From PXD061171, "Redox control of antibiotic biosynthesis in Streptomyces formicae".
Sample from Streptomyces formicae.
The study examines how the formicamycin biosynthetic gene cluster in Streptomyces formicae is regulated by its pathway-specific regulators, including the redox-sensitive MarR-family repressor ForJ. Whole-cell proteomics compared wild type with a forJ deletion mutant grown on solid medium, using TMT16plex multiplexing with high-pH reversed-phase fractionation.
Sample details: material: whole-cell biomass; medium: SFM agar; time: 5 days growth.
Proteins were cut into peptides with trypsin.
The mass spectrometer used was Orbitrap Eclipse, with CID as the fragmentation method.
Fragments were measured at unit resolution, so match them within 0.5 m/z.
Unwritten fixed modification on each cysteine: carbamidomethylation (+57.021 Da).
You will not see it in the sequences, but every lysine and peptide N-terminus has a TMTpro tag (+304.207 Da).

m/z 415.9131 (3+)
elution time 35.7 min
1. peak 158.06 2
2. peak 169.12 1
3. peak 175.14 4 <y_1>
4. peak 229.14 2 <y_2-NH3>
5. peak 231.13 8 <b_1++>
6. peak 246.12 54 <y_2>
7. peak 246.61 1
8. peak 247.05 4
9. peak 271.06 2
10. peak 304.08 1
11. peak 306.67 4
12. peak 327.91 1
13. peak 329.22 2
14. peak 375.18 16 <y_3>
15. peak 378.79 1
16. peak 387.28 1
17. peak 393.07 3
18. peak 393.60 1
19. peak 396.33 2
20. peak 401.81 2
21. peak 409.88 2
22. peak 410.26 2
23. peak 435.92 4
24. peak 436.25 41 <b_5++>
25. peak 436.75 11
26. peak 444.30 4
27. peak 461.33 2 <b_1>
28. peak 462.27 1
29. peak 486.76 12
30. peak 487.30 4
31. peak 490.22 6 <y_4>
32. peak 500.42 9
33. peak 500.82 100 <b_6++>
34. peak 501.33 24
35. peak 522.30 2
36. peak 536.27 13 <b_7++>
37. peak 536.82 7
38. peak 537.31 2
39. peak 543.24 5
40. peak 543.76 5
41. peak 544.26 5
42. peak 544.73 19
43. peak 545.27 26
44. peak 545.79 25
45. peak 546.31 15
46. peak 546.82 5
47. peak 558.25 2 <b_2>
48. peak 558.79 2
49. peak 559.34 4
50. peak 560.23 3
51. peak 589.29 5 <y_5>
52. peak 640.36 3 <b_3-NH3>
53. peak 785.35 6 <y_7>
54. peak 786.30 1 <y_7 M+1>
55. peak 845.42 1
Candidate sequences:
#1 RPVVDEAR [very high, 99%]
Modified residues: only the fixed ones | Chemical formula: C47[13C]7H93N15[15N]2O16 | Theoretical neutral mass: 1244.7162 Da | Mass error: +1.0 ppm | Bond coverage: 7 of 7 | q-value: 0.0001 | Protein's organism: Streptomyces formicae | Order not shown by the fragments: none